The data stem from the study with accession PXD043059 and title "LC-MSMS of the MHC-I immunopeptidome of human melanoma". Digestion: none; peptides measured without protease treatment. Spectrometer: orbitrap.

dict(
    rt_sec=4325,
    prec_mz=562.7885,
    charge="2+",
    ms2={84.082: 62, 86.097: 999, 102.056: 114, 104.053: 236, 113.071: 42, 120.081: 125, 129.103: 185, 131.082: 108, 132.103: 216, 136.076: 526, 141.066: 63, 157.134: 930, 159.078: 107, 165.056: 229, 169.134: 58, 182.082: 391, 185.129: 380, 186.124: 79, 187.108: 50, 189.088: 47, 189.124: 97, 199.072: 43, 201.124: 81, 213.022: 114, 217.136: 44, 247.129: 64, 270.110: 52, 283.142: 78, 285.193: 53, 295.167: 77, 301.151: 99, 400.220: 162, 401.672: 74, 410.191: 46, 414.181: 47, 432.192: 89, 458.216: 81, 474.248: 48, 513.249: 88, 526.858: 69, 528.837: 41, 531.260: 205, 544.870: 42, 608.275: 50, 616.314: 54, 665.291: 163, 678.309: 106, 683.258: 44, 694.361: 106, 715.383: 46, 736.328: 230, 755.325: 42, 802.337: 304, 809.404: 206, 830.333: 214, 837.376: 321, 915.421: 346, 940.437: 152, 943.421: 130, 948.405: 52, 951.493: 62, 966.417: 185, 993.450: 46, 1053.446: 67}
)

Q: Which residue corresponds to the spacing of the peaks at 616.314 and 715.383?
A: Here the gap is 99.069, a match for valine (V) with its residue mass of 99.068.

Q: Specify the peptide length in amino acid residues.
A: It has 10 residues.

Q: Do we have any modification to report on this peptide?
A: No modification to report.

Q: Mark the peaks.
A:
imm. K-NH3 84.082
imm. L/I 86.097
imm. M 104.053
y(1) 132.103
imm. Y 136.076
a(2) 157.134
b(2) 185.129
y(2) 247.129
internal-GKV 285.193
internal-DGK 301.151
internal-DGKV 400.220
y(3) 410.191
internal-MDGK 432.192
b(6) 616.314
b(7) 715.383
y(7) 809.404
y(8) 940.437

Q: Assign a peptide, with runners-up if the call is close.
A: ALMDGKVYDI
Confidence in the match: 99%